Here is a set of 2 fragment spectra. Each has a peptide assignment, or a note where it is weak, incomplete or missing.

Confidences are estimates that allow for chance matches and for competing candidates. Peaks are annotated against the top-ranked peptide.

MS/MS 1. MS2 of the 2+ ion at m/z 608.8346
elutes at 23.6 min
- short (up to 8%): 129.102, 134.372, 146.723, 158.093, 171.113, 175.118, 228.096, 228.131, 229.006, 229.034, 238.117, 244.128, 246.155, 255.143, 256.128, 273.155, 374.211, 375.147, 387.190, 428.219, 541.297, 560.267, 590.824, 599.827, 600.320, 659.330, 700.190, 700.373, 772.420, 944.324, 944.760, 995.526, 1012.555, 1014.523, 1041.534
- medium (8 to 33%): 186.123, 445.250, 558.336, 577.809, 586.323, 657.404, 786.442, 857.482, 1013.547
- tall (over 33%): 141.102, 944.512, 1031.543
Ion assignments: y(1) +R (175.118), y(2) +A (246.155), y(3) +Q (374.211), y(4) +A (445.250), y(5) +I (558.336), y(6) +V (657.404), y(7) +E (786.442), y(8) +A (857.482), y(9) +S (944.512), y(10) +S (1031.543), b(1) +(+57.02)-K (186.123), b(2) +S (273.155), b(5) +SAE (560.267), b(6) +V (659.330), b(7) +I (772.420), y(1)-NH3 (158.093), y(4)-NH3 (428.219), y(10)-NH3 (1014.523), b(2)-H2O (255.143), b(2)-NH3 (256.128), p-H2O++ (599.827), p-NH3++ (600.320), internal-SSAE (375.147)
First choice: (+57.02)-KSSAEVIAQAR
Confidence in the match: 0.65
Next best: K(+57.02)SSAEVIAQAR 0.25
The doubt is over which residue is modified.
Observed mass: 1215.655 Da

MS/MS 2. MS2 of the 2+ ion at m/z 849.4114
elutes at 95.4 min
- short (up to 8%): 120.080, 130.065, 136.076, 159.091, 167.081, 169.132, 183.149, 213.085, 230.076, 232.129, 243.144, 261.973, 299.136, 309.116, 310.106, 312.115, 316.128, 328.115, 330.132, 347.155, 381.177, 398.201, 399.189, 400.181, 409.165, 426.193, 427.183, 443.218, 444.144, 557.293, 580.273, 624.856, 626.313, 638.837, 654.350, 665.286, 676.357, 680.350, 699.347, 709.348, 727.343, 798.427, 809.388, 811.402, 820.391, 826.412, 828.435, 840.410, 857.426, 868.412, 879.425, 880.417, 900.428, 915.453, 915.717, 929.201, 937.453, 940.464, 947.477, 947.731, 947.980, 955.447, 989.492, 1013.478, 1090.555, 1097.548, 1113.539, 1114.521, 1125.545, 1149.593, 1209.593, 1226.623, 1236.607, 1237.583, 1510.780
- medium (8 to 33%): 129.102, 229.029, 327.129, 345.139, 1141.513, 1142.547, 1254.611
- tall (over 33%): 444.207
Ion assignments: y(2) +NV (232.129), y(3) +N(+0.98) (347.155), y(4) +P (444.207), y(5) +I (557.293), b(2) +KN (243.144), b(5) +SSY (580.273), b(6) +F (727.343), b(7) +V (826.412), b(8) +E (955.447), b(9) +W (1141.513), b(10) +I (1254.611), y(3)-NH3 (330.132), y(4)-NH3 (427.183), b(4)-NH3 (400.181), b(7)-NH3 (809.388), b(8)-H2O (937.453), b(10)-H2O (1236.607), b(10)-NH3 (1237.583), a(6) (699.347), a(9) (1113.539), a(10) (1226.623), p-H2O++ (840.410), internal-PN(+0.98) (213.085), internal-N(+0.98)N (230.076), internal-EW (316.128), internal-PN(+0.98)N (327.129), immonium F (120.080), immonium Y (136.076), immonium W (159.091)
First choice: KNSSYFVEWIPN(+0.98)NV
Confidence in the match: 0.65
Next best: KNSSYFVEWIPNN(+0.98)V 0.30
The doubt is over which residue is modified.
Observed mass: 1696.808 Da

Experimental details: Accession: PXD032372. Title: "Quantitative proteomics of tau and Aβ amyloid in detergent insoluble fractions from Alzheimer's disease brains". The sample was prepared from Homo sapiens. 1% sarkosyl extraction of frontal cortex, 100,000g pellet, trypsin or Lys-N digestion, stable isotope labelled standards, label-free LC-MS/MS on Orbitrap. Sample conditions: material: frontal cortex; clinical group: Alzheimer's disease. Digestion of the proteins employed Lys-N. Instrument = Orbitrap Eclipse; fragmentation = HCD.